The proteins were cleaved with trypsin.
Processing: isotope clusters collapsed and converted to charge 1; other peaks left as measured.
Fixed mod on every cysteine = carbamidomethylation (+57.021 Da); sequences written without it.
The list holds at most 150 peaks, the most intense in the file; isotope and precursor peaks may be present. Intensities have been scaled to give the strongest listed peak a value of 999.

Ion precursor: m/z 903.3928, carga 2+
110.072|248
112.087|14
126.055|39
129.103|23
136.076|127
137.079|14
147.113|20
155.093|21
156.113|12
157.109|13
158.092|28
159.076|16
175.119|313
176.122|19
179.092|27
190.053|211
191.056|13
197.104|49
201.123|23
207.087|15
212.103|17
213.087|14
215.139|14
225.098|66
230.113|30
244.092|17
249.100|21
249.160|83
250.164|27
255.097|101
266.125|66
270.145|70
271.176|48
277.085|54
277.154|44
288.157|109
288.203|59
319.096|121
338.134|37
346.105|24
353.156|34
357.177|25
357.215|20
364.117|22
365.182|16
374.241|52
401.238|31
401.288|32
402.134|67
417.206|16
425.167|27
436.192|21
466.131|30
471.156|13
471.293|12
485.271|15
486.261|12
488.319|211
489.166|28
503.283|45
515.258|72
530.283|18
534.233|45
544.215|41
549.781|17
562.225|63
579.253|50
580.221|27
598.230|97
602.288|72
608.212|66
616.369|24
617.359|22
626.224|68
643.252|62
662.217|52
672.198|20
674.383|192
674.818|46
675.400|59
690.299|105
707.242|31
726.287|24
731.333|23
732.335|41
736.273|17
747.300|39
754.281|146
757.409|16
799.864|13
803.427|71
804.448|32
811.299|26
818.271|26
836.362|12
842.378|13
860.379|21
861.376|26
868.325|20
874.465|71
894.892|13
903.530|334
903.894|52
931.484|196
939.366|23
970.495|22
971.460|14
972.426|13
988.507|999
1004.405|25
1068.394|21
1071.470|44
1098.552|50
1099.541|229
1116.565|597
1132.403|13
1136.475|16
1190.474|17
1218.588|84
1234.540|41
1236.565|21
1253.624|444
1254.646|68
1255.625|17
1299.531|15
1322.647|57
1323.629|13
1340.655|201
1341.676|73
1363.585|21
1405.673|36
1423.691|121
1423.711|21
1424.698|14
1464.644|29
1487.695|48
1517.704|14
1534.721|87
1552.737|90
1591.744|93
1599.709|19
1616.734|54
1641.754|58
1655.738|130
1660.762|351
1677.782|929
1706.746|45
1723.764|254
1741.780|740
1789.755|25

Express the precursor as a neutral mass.
1804.771 Da. Working: subtract the proton mass 1.00728 from the m/z, then multiply by 2.

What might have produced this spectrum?
(ac)-M(ox)EM(ox)SHQGGAEGESLLR [firm]

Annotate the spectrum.
110.072 imm(H); 112.087 imm(R-NH3); 157.109 y1-H2O; 158.092 y1-NH3; 175.119 y1; 176.122 y1 iso1; 190.053 b1; 191.056 b1 iso1; 197.104 int SH-CO; 201.123 int SL; 207.087 int SH-H2O; 225.098 int SH; 255.097 b2-CH4SO; 266.125 int HQ; 271.176 y2-NH3; 277.085 int EM(ox); 288.203 y2; 319.096 b2; 346.105 int EM(ox)S-H2O; 353.156 int SHQ; 364.117 int EM(ox)S; 401.288 y3; 402.134 b3-CH4SO; 466.131 b3; 471.293 y4-NH3; 488.319 y4; 489.166 b4-CH4SO; 549.781 y11-H2O^2; 617.359 y5; 626.224 b5-CH4SO; 674.383 y6; 754.281 b6-CH4SO; 799.864 y15-H2O^2; 803.427 y7; 811.299 b7-CH4SO; 868.325 b8-CH4SO; 874.465 y8; 931.484 y9; 939.366 b9-CH4SO; 970.495 y10-H2O; 988.507 y10; 1098.552 y11-H2O; 1099.541 y11-NH3; 1116.565 y11; 1132.403 b10; 1253.624 y12; 1322.647 y13-H2O; 1323.629 y13-NH3; 1340.655 y13; 1423.691 y14-CH4SO; 1424.698 y14-CH4SO iso1; 1487.695 y14; 1552.737 y15-CH4SO; 1599.709 y15-NH3; 1616.734 y15

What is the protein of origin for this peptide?
Equilibrative nucleoside transporter 1 isoform X1 (LOC118270269, A0A9R0DW17, Spodoptera frugiperda), residues 1 to 16.

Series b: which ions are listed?
b1, b2, b3 and b10.